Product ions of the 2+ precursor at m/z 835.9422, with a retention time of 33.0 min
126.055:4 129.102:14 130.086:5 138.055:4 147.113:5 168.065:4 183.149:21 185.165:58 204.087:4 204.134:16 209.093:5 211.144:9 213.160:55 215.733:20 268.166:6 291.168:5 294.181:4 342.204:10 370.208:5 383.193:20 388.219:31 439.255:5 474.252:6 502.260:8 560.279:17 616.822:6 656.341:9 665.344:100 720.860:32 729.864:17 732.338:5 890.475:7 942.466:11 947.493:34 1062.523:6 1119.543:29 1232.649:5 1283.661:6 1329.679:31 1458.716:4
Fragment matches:
147.11,y1 +K
204.13,y2 +G
291.17,y3 +S
388.22,y4 +P
502.26,y5 +N
890.48,y8 +PKY
947.49,y9 +G
474.25,y9^2
1062.52,y10 +D
1119.54,y11 +G
560.28,y11^2
616.82,y12^2 +I
1329.68,y13 +P
665.34,y13^2
1458.72,y14 +E
729.86,y14^2
213.16,b2 +LV
342.20,b3 +E
439.26,b4 +P
1283.66,b12
129.10,y1-H2O
130.09,y1-NH3
370.21,y4-H2O
656.34,y13-H2O^2
720.86,y14-H2O^2
185.17,a2
183.15,internal PI-CO
211.14,internal PI
268.17,internal PIG
383.19,internal PIGD
Proposed peptide: LVEPIGDGPKYNPSGK
Est. probability: 0.99
Next best: none
Modifications: none
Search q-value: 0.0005
Protein match: Uncharacterized protein (HERILL_LOCUS10954, A0A7R8UWC1)
Protein positions: 103-118
Organism: Hermetia illucens
Measured neutral mass: 1669.870 Da
Stretches of unproven order: L1-V2, P9-Y11

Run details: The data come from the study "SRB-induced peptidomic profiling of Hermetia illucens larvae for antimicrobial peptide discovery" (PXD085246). Sample from Hermetia illucens. Whole larvae collected 24 h after injection were ground in liquid nitrogen and lysed in 8 M urea with protease inhibitor, sonicated and centrifuged; peptides were collected by ultrafiltration and analysed by EASY-nLC 1200 nanoLC-MS/MS on a Q Exactive HF-X. Sample conditions: material: whole larvae; time: fifth-instar larvae, 24 h after challenge; treatment: untreated control; extract: 8 M urea lysate, ultrafiltration filtrate (peptides). The peptides under study were measured in the absence of a protease digestion step. Fragmentation by HCD; spectra measured on Q Exactive HF-X.